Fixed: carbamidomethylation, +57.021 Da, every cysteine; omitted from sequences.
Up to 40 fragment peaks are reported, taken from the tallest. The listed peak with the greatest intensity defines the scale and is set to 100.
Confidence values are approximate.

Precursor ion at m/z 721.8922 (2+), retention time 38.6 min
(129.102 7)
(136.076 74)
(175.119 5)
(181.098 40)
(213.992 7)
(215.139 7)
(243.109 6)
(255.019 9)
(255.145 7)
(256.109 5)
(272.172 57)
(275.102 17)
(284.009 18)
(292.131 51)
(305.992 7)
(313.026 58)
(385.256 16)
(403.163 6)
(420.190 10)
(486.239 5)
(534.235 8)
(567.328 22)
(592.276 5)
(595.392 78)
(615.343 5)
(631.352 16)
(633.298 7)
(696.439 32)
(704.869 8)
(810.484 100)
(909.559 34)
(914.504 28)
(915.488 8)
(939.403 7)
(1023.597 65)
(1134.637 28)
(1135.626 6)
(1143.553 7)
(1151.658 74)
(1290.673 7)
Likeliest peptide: YQQNVNTPILPR, firm
Mods: none
Precursor error: +1.4 ppm
Cleavages seen: 9 of 11
Protein: Neutral cholesterol ester hydrolase 1 (NCEH1, Q6PIU2)
Protein positions: 234-245
Order not fixed by the main ion series: Y1-Q2, P8-I9
Explained peaks: [(136.08, "Imm-Y"), (175.12, "y1"), (243.11, "internal-QN"), (255.15, "y2-NH3"), (272.17, "y2"), (275.10, "b2-NH3"), (292.13, "b2"), (385.26, "y3"), (403.16, "b3-NH3"), (420.19, "b3"), (534.24, "b4"), (567.33, "y10-H2O++"), (595.39, "y5"), (631.35, "y11-H2O++"), (633.30, "b5"), (696.44, "y6"), (810.48, "y7"), (909.56, "y8"), (1023.60, "y9"), (1134.64, "y10-NH3"), (1151.66, "y10")]

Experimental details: This sample is of Homo sapiens origin. Tandem mass spectra were obtained by HCD.